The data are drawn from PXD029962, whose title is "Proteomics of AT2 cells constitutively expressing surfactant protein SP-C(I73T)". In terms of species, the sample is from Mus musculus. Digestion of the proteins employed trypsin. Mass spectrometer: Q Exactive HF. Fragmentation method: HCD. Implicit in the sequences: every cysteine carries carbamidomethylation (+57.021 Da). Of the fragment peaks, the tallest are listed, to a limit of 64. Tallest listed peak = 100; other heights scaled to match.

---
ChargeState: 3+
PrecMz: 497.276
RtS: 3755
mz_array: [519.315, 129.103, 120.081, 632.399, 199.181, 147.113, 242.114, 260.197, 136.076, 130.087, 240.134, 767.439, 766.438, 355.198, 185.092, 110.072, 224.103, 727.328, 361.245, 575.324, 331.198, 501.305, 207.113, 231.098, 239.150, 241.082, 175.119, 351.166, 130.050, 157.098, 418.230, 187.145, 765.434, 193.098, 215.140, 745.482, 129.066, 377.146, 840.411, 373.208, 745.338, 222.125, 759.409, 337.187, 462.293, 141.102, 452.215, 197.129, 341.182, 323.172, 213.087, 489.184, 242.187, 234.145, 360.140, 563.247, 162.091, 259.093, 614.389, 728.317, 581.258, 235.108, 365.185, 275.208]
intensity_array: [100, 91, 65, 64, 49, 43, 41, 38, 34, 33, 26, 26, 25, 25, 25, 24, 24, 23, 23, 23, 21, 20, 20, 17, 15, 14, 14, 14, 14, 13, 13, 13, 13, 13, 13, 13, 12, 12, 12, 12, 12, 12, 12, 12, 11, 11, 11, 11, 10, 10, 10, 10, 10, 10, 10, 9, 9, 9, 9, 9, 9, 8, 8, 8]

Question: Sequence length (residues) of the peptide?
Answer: A total of 13 residues.

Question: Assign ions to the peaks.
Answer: 147.113 is y1 +K, 260.197 is y2 +L, 361.245 is y3 +T, 462.293 is y4 +T, 519.315 is y5 +G, 632.399 is y6 +L, 745.482 is y7 +L, 745.338 is b6, 129.103 is y1-H2O, 130.087 is y1-NH3, 242.187 is y2-H2O, 501.305 is y5-H2O, 614.389 is y6-H2O, 239.150 is b2-H2O, 240.134 is b2-NH3, 341.182 is b3-NH3, 727.328 is b6-H2O, 728.317 is b6-NH3, 840.411 is b7-H2O, 360.140 is int TEE, 373.208 is int LGTT, 489.184 is int TEEE

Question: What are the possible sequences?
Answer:
1) QKTEEELLGTTLK | secure, 99%